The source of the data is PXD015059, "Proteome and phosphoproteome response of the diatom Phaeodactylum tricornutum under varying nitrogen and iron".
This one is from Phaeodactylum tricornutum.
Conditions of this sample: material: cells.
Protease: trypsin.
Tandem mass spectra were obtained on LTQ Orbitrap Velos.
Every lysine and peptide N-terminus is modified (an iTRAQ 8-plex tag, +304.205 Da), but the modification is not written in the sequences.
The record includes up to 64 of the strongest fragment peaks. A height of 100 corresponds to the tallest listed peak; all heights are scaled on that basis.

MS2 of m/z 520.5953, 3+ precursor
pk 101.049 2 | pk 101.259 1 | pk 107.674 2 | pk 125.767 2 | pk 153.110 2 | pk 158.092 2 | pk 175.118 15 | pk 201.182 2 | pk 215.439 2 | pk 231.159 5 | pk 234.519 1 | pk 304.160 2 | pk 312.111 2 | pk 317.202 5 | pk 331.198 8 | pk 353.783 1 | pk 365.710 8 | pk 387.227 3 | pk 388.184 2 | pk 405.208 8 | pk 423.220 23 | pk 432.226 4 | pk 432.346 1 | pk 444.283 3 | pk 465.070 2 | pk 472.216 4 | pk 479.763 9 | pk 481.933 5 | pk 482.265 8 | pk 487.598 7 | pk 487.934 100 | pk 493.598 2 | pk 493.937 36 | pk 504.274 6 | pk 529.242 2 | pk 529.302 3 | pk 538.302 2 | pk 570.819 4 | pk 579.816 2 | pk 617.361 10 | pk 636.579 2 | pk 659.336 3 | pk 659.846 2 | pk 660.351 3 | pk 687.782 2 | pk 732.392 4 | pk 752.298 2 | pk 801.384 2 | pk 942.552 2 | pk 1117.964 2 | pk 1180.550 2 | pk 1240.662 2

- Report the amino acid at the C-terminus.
  Arginine, symbol R.

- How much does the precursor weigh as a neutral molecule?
  Multiplying (m/z − 1.00728) by 3 gives a neutral mass of 1558.764 Da.

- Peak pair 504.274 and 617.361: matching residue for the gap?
  The gap is 113.087, which matches leucine or isoleucine (L/I), residue mass 113.084.

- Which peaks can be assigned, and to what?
  175.118 [y1] | 304.160 [y2] | 405.208 [y3] | 504.274 [y4] | 617.361 [y5] | 732.392 [y6] | 231.159 [b1++] | 331.198 [b3++] | 472.216 [b5++] | 158.092 [y1-NH3] | 388.184 [y3-NH3] | 365.710 [b4-H3PO4++] | 423.220 [b5-H3PO4++] | 479.763 [b6-H3PO4++] | 529.302 [b7-H3PO4++] | 579.816 [b8-H3PO4++] | 487.934 [precursor-H3PO4+++]

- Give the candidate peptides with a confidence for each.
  {"RAES[Phospho]DLVTER": 0.99}

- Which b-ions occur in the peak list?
  b1, b3 and b5.

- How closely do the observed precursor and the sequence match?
  The calculated m/z equals 520.5959; accordingly, the error equals -1.2 ppm.

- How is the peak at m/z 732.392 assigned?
  m/z 732.392 corresponds to y6, i.e. the last 6 residues (DLVTER), charge 1+.

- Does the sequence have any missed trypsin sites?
  1, on the C-terminal side of R1.